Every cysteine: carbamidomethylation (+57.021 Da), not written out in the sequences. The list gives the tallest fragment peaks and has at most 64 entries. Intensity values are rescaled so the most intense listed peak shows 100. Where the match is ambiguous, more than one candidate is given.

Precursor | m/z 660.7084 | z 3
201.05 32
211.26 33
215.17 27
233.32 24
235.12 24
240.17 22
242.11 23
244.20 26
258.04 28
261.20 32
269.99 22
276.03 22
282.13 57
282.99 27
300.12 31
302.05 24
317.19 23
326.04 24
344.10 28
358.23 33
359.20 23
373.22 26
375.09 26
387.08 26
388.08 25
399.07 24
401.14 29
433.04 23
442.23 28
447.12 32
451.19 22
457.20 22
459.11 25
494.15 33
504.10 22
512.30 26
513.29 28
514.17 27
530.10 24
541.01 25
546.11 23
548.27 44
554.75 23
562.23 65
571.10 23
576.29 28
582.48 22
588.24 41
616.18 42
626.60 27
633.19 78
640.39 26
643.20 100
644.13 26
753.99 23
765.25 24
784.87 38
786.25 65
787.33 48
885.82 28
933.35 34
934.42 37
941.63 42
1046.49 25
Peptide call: VSLITTDGFLFPTAELKK
Conf.: almost certain, 99%
Chemical formula: C93H150N20O27; Monoisotopic mass: 1979.0979 Da; Precursor error: +2.7 ppm; Matched intensity: 18%; Bonds covered: 6 of 17; Protein match: Pantothenate kinase (coaA, P54556); Position in protein: 122-139; Species: Bacillus subtilis; Precursor neutral mass: 1979.103 Da; Residues the ladder does not order: V1-L3, T5-F9, P12-T13, A14-K18
Annotated peaks:
201.05 32 ?
211.26 33 ?
215.17 27 ?
233.32 24 ?
235.12 24 ?
240.17 22 ?
242.11 23 ?
244.20 26 ?
258.04 28 y2-NH3
261.20 32 ?
269.99 22 ?
276.03 22 ?
282.13 57 b3-H2O
282.99 27 ?
300.12 31 b3
302.05 24 ?
317.19 23 ?
326.04 24 ?
344.10 28 ?
358.23 33 ?
359.20 23 ?
373.22 26 ?
375.09 26 ?
387.08 26 ?
388.08 25 ?
399.07 24 ?
401.14 29 ?
433.04 23 ?
442.23 28 ?
447.12 32 ?
451.19 22 ?
457.20 22 ?
459.11 25 ?
494.15 33 ?
504.10 22 ?
512.30 26 ?
513.29 28 ?
514.17 27 ?
530.10 24 ?
541.01 25 ?
546.11 23 ?
548.27 44 ?
554.75 23 ?
562.23 65 ?
571.10 23 ?
576.29 28 ?
582.48 22 ?
588.24 41 y5
616.18 42 ?
626.60 27 ?
633.19 78 ?
640.39 26 ?
643.20 100 ?
644.13 26 ?
753.99 23 ?
765.25 24 ?
784.87 38 y14++
786.25 65 y7
787.33 48 ?
885.82 28 ?
933.35 34 y8
934.42 37 b9
941.63 42 ?
1046.49 25 y9

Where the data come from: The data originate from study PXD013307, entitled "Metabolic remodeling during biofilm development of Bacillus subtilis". The specimen is from Bacillus subtilis subsp. subtilis NCIB 3610 = ATCC 6051 = DSM 10. Sample conditions: strain: NCIB 3610; material: pellicle biofilm cells; time: 32 h. The digestion used trypsin. Fragmentation was carried out by HCD. Low-resolution MS/MS; allow 0.5 m/z on fragment masses.